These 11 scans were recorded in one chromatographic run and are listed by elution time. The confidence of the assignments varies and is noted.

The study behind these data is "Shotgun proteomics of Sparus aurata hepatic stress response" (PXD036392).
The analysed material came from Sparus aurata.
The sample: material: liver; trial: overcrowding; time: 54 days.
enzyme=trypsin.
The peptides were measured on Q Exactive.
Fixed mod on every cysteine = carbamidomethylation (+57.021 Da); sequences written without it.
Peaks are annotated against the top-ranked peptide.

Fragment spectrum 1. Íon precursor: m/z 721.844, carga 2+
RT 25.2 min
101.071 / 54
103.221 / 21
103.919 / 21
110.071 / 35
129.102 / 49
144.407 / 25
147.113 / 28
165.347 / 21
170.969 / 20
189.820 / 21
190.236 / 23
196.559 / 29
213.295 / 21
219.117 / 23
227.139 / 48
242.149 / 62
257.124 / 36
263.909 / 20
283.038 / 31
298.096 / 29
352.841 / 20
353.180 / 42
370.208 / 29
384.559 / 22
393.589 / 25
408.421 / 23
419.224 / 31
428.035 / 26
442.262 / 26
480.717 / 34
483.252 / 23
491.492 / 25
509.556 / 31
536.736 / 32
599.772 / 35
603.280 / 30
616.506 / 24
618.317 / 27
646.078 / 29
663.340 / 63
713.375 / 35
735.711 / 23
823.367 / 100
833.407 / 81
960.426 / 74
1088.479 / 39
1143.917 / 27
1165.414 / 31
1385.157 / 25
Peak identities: -
Possible sequences: no reliable match

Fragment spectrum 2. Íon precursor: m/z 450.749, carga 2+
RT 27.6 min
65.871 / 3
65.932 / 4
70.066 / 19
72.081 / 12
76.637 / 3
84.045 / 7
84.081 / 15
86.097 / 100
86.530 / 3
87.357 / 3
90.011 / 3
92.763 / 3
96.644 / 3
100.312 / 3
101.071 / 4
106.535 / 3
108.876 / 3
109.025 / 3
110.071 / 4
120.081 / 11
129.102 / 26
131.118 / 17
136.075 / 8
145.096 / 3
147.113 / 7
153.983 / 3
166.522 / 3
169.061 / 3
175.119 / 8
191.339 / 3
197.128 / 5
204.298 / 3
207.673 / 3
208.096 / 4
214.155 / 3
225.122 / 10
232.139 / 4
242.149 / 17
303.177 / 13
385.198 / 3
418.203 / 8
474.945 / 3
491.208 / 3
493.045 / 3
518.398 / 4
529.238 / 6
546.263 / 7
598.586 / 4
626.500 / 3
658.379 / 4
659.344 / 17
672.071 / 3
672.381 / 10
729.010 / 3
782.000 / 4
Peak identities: 84.045 -> Q-NH3 immonium, 86.097 -> L/I immonium, 101.071 -> Q immonium, 175.119 -> y1, 214.155 -> a2, 225.122 -> b2-NH3, 232.139 -> y2, 242.149 -> b2, 303.177 -> y3, 385.198 -> y7-H2O²⁺, 418.203 -> y4, 529.238 -> y5-NH3, 546.263 -> y5, 659.344 -> y6
Possible sequences:
1. IQLQDAGR	95%
Matched intensity: 48%
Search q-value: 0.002

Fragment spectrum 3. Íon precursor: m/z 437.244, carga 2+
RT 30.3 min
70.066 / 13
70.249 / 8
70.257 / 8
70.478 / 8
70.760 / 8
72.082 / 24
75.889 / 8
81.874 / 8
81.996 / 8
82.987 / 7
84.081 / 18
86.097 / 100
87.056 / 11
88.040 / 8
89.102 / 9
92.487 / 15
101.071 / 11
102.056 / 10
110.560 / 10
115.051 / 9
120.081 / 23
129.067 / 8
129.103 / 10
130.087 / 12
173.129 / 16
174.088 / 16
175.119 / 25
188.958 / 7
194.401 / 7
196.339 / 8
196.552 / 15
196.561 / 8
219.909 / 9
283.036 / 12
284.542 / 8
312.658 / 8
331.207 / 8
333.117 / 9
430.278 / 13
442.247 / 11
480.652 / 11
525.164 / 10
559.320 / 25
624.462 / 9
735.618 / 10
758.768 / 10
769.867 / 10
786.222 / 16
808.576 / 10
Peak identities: 72.082 -> V immonium, 86.097 -> L/I immonium, 87.056 -> a1, 102.056 -> E immonium, 174.088 -> a2, 175.119 -> y1, 331.207 -> y3, 430.278 -> y4, 559.320 -> y5
Possible sequences:
1. NSIEVGVR	75%

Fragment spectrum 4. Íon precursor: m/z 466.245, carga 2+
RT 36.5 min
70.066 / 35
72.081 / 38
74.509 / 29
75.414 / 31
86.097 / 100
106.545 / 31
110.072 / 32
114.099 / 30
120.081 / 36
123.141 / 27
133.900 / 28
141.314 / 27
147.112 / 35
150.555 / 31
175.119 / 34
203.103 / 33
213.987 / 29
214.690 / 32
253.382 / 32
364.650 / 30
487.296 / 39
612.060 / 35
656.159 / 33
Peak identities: -
Possible sequences: not identified

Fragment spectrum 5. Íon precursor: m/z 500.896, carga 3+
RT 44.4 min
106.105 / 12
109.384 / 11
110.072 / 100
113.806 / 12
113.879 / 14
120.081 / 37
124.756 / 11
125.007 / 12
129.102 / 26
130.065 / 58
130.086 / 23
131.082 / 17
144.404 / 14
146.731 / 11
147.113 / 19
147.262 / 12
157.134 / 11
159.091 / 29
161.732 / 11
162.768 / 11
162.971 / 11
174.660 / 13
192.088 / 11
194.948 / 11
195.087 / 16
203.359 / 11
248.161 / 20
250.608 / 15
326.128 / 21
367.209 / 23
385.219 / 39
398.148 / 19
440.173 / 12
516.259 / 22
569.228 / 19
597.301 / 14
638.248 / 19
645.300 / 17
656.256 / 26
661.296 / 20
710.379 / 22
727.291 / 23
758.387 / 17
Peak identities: -
Possible sequences: unknown

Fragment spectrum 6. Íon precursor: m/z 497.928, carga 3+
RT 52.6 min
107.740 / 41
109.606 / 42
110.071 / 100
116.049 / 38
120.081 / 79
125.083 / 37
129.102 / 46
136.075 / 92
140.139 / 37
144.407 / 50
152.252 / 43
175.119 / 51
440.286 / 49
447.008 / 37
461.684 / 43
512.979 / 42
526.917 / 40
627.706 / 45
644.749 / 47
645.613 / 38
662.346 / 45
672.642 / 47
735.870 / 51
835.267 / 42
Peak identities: -
Possible sequences: unknown

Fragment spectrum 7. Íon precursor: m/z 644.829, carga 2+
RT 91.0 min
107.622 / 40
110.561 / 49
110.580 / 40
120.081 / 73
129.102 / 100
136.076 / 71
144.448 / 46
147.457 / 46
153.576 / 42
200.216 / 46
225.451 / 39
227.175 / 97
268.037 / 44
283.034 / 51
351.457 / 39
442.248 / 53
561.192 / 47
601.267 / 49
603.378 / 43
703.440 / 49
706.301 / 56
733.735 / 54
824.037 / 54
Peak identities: -
Possible sequences: no reliable match

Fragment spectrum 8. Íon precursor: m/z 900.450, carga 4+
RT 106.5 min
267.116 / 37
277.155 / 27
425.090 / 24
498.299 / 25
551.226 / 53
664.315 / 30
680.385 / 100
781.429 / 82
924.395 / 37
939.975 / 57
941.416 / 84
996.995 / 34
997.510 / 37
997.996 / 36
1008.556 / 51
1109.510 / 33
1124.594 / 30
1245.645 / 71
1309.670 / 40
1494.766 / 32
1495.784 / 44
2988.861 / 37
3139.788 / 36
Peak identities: -
Possible sequences: not identified

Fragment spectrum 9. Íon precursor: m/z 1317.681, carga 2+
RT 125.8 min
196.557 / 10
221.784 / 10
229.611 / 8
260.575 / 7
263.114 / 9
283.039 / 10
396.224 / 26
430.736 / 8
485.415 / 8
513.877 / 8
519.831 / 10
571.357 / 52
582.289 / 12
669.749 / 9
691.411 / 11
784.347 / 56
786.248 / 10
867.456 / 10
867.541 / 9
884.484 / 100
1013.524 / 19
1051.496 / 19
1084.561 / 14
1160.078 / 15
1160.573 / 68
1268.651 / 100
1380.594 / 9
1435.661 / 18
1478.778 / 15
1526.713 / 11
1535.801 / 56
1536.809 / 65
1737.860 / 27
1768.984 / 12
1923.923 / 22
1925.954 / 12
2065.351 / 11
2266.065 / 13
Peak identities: -
Possible sequences: none found

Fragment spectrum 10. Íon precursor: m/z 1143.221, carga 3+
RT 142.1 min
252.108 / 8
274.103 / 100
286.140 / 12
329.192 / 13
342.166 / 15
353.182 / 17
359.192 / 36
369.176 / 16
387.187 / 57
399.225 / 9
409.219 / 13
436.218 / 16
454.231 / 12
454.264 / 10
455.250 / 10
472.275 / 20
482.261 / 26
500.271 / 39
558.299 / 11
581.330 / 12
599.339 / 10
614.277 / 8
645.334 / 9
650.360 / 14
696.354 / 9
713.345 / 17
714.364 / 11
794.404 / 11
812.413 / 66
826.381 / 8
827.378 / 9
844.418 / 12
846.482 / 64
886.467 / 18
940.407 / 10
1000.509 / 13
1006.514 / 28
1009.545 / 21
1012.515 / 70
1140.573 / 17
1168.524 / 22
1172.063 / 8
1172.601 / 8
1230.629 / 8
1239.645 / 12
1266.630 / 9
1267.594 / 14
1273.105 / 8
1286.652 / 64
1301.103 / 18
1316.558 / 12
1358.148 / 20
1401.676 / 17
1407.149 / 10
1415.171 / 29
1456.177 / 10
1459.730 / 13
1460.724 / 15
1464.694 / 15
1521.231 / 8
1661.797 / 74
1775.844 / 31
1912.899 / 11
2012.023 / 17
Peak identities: -
Possible sequences: unknown

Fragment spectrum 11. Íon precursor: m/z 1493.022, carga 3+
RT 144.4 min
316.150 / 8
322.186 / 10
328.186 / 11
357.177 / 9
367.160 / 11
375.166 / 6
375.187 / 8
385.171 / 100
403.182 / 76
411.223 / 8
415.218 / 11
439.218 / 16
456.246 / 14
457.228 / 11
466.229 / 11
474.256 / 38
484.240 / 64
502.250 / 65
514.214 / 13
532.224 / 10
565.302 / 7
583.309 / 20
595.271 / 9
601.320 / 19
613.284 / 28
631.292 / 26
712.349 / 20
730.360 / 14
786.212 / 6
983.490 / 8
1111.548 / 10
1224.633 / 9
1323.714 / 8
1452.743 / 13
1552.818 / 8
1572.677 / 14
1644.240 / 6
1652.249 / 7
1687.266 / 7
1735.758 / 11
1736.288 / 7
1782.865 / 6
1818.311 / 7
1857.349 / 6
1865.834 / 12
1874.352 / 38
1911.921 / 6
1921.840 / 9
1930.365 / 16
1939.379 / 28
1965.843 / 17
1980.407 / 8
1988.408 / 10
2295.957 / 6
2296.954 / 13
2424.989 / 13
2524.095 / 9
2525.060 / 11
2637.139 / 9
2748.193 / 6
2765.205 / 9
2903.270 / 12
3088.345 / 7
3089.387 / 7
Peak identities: -
Possible sequences: none found